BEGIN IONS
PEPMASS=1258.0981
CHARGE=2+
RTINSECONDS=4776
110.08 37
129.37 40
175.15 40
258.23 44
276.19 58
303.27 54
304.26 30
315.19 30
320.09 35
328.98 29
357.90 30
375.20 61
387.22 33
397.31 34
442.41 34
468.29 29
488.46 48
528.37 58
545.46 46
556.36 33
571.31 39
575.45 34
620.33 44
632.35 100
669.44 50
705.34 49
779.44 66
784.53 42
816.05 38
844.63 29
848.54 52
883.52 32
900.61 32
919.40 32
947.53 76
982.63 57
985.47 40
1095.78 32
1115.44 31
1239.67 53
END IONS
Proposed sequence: AM(ox)TYHLDVVSAEQQM(ox)FSGLVEK (confidence 90%)
Bond coverage: 10 of 21
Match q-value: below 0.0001
Fragment ions:
m/z 632.35: y6
m/z 947.53: b8
m/z 779.44: y7
m/z 375.20: y3
m/z 276.19: y2
m/z 848.54: b7
m/z 488.46: y4
m/z 545.46: y5
m/z 620.33: b5
m/z 110.08: immonium H
m/z 320.09: b3

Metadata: Experimental condition: organism: Salmonella enterica serovar Typhimurium; material: cells; medium: M9CA medium with glucose. Proteins were proteolysed with trypsin. The measurements were made on Orbitrap Fusion Lumos. Fragments were measured at unit resolution, so match them within 0.5 m/z.